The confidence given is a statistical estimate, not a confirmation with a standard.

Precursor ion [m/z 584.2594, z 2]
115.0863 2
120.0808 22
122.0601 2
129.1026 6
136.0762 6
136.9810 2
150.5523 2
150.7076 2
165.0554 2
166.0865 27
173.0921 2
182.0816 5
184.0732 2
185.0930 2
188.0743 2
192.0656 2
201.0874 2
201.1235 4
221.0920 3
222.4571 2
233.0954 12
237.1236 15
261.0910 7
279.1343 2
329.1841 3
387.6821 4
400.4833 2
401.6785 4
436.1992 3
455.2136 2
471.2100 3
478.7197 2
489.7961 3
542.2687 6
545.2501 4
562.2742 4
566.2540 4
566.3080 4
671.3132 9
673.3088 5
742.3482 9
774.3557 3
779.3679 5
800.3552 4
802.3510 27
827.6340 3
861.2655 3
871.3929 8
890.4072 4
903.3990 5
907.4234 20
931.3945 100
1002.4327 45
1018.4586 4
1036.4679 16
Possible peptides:
#1 MEQRQEEAF | high
Mass error: +1.4 ppm | Intensity explained: 74% | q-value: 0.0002 | Taxon: Homo sapiens | Neutral mass: 1166.504 Da | Order taken from the database: none
Peaks accounted for: 166.0865 = y1 | 237.1236 = y2 | 779.3679 = y6 | 907.4234 = y7 | 1036.4679 = y8 | 261.0910 = b2 | 545.2501 = b4 | 673.3088 = b5 | 802.3510 = b6 | 401.6785 = b6^2 | 931.3945 = b7 | 1002.4327 = b8 | 890.4072 = y7-17 | 1018.4586 = y8-18 | 233.0954 = a2 | 774.3557 = a6 | 903.3990 = a7 | 173.0921 = int. EA-28 | 201.0874 = int. EA | 542.2687 = int. EQRQ | 120.0808 = imm F

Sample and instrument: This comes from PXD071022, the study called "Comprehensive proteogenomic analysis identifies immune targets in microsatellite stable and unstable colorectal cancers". Sampled organism(s): Homo sapiens. The sample: material: primary tumor tissue (large intestine); clinical group: colorectal adenocarcinoma; extract: HLA class I peptides (W6/32 immunoprecipitation). Protease digestion: not performed. MS used: Orbitrap Ascend.